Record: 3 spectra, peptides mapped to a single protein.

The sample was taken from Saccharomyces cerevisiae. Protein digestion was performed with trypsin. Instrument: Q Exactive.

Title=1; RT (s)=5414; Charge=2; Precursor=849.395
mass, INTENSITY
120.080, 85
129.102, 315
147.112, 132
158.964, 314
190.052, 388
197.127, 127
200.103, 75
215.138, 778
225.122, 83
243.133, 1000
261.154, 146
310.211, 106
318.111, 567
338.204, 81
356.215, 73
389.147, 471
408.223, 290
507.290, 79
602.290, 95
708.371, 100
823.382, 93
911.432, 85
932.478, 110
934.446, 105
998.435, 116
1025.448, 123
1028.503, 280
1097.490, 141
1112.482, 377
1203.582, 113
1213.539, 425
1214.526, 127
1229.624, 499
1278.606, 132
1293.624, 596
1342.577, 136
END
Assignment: ELIETSDSDNSVFNK
Conf.: almost certain, 99%
Peaks accounted for: 120.080 [imm F], 129.102 [y1-H2O], 147.112 [y1], 215.138 [a2], 225.122 [b2-H2O], 243.133 [b2], 261.154 [y2], 338.204 [b3-H2O], 356.215 [b3], 408.223 [y3], 507.290 [y4], 708.371 [y6], 823.382 [y7], 1025.448 [y9], 1112.482 [y10], 1213.539 [y11], 1342.577 [y12]

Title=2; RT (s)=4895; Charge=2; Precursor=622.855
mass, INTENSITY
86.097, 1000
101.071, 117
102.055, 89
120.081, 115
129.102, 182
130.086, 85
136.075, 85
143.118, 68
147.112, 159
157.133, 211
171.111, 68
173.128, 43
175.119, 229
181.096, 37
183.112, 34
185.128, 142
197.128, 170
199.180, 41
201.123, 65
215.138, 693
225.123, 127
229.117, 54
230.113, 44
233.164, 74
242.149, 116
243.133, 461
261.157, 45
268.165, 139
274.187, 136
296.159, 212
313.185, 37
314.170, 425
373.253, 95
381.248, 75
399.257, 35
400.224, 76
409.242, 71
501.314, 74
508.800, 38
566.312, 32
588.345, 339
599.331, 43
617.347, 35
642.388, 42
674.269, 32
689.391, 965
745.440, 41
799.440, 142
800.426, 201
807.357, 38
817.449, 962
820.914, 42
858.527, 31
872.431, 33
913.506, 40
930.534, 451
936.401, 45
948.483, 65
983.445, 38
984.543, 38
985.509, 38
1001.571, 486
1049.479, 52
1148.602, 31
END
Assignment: IDSAIKDELIK
Conf.: highly likely, 90%
Peaks accounted for: 86.097 [imm L/I], 102.055 [imm E], 129.102 [y1-H2O], 130.086 [y1-NH3], 147.112 [y1], 201.123 [a2], 229.117 [b2], 508.800 [y9^2], 566.312 [y10^2], 599.331 [y5-H2O], 617.347 [y5], 745.440 [y6], 858.527 [y7], 872.431 [b8], 985.509 [b9]

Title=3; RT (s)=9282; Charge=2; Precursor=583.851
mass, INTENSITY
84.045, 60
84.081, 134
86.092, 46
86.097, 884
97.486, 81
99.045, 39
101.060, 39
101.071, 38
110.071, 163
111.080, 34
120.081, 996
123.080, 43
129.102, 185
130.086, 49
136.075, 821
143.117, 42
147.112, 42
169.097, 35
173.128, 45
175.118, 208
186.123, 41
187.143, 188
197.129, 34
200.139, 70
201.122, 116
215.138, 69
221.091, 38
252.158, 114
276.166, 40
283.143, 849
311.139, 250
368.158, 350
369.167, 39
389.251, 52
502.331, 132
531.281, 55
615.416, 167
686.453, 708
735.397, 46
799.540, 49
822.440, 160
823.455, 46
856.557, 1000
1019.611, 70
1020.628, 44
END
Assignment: FYGIALLITR
Conf.: almost certain, 99%
Peaks accounted for: 86.097 [imm L/I], 120.081 [imm F], 136.075 [imm Y], 175.118 [y1], 187.143 [int(IT-CO)], 197.129 [int(IT-H2O)], 215.138 [int(IT)], 221.091 [int(YG)], 276.166 [y2], 283.143 [a2], 311.139 [b2], 368.158 [b3], 389.251 [y3], 502.331 [y4], 615.416 [y5], 686.453 [y6], 799.540 [y7], 856.557 [y8], 1019.611 [y9]

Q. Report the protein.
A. Nucleoporin NUP170 (NUP170, P38181).